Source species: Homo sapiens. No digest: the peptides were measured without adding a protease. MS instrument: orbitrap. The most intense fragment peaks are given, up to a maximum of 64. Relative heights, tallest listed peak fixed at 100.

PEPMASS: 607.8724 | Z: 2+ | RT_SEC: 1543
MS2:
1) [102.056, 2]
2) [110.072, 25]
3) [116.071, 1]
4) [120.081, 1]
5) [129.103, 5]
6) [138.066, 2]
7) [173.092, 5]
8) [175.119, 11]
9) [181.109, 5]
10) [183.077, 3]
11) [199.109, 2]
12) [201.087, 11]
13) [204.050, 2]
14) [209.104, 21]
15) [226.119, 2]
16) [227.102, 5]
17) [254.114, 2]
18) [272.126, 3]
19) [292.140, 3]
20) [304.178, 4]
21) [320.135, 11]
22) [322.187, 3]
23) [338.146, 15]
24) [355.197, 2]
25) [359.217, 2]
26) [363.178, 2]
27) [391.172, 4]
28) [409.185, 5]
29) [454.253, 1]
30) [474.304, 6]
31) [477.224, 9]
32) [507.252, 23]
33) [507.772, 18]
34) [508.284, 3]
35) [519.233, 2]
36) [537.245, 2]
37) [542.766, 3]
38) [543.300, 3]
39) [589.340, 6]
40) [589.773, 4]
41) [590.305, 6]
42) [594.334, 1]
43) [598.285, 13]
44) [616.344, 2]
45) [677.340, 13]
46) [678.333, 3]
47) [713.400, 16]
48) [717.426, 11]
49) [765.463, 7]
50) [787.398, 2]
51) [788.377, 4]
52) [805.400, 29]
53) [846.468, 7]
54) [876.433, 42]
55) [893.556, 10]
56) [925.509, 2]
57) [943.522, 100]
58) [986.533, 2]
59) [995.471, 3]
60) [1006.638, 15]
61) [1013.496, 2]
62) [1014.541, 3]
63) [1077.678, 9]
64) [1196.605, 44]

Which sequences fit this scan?
  HAIKSVKIYR (99%)

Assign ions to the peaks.
y1 +R at 175.119; y6 at 765.463; y7 +K at 893.556; y8 +I at 1006.638; y9 +A at 1077.678; b2 +HA at 209.104; b3 +I at 322.187; b3-H2O at 304.178; a2 at 181.109; imm. H at 110.072
Likely also present: EAHAQSIGMNR (2+), giving b2 at 201.087; b3 at 338.146; b4 at 409.185; y4 at 477.224; b5 at 537.245; y5 at 590.305; y6 at 677.340; y7 at 805.400; y8 at 876.433; y9 at 1013.496